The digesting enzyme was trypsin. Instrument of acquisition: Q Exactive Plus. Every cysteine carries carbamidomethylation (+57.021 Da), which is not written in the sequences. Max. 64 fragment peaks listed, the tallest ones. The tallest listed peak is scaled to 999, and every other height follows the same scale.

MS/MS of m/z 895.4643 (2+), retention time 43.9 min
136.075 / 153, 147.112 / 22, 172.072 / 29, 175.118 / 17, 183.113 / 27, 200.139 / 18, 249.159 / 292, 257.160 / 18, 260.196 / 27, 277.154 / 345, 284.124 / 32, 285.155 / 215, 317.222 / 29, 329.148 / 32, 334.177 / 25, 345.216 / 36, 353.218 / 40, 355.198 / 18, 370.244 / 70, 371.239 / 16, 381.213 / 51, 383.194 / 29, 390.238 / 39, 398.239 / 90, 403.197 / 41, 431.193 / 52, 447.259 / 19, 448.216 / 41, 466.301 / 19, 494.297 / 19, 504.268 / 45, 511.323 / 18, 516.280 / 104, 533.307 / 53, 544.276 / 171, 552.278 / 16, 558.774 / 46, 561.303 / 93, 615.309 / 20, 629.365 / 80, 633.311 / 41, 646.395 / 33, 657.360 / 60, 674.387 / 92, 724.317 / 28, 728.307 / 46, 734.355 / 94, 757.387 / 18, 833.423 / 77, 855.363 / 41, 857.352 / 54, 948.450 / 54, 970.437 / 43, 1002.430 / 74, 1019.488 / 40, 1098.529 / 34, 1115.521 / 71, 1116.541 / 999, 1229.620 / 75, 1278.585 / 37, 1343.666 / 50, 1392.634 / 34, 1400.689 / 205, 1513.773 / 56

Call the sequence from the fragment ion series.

Neutral precursor mass: 1788.914 Da, from m/z 895.4643 at charge 2+.

y ladder (C-terminus first), start = water + proton (19.018):
y1 147.112: +128.094 = K
y2 260.196: +113.084 = L/I
y4 504.268: +244.072 = a gap that could be D + E, or M(+15.99) + P
y5 633.311: +129.043 = E
y6 734.355: +101.044 = T
y7 833.423: +99.068 = V
y8 948.450: +115.027 = D
y9 1019.488: +71.038 = A
y10 1116.541: +97.053 = P
y11 1229.620: +113.079 = L/I
y12 1343.666: +114.046 = N
y13 1400.689: +57.023 = G
y14 1513.773: +113.084 = L/I
Final y -> MH+: 276.15 = a gap that could be L/I + Y

b fragments, read from the N-terminus, starting with one proton (1.007):
b2 277.154: +276.147 = a gap that could be L/I + Y
b3 390.238: +113.084 = L/I
b4 447.259: +57.021 = G
b5 561.303: +114.044 = N
b6 674.387: +113.084 = L/I

From these steps alone: [276.147 Da]LGNLPADVTE[244.072 Da]LK. Each L may be isoleucine.

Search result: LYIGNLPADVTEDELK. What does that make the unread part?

The gap of 276.147 is LY, calculated 276.147.
The gap of 244.072 is DE, calculated 244.070.
Whole peptide: calculated 1788.915 Da, measured 1788.914.

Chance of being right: 0.99
Assigned peaks: imm Y = 136.075; y1 = 147.112; internal GN = 172.072; a2 = 249.159; y2 = 260.196; b2 = 277.154; internal PAD = 284.124; internal IGN = 285.155; internal YIG = 334.177; internal PADV = 383.194; b3 = 390.238; internal IGNL = 398.239; b4 = 447.259; internal YIGN = 448.216; y4 = 504.268; a5 = 533.307; b5-NH3 = 544.276; y10^2 = 558.774; b5 = 561.303; y11^2 = 615.309; y5 = 633.311; a6 = 646.395; b6-NH3 = 657.360; b6 = 674.387; y6 = 734.355; y14^2 = 757.387; y7 = 833.423; y8 = 948.450; y9 = 1019.488; y10-H2O = 1098.529; y10 = 1116.541; y11 = 1229.620; y12 = 1343.666; y13 = 1400.689; y14 = 1513.773